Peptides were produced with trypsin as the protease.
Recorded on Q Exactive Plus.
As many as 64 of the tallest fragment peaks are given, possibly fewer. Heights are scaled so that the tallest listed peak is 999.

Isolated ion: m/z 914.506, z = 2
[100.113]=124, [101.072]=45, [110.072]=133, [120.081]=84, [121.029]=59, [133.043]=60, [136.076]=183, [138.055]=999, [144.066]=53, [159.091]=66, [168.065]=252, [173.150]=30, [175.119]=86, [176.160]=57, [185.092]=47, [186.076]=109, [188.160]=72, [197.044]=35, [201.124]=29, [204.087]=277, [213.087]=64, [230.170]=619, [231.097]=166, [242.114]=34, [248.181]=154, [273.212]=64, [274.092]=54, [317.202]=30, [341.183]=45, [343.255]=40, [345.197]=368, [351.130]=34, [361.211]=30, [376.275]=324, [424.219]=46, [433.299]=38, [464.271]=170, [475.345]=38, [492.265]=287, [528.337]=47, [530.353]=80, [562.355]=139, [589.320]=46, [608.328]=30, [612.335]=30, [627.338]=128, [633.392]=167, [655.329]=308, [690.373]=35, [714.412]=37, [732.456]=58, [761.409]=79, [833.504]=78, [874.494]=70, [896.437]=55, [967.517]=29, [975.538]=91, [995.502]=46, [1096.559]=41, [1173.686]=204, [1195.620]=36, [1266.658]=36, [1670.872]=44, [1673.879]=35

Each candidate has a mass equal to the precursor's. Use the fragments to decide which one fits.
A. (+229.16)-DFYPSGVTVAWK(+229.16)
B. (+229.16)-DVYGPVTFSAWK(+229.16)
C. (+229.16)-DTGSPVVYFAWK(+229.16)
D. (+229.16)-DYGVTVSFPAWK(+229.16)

The peptide is (+229.16)-DFYPSGVTVAWK(+229.16) (A).

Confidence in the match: almost certain
Interpreted peaks: 230.170 is whole tag; 345.197 is b1; 376.275 is y1; 655.329 is b3; 492.265 is b2; 1173.686 is y9; 136.076 is imm Y; 464.271 is a2; 633.392 is y3; 562.355 is y2; 627.338 is a3; 120.081 is imm F; 833.504 is y5; 159.091 is imm W; 732.456 is y4; 896.437 is b6; 995.502 is b7; 341.183 is internal PSGV; 1096.559 is b8; 1195.620 is b9; 1266.658 is b10; 242.114 is internal PSG; 317.202 is a1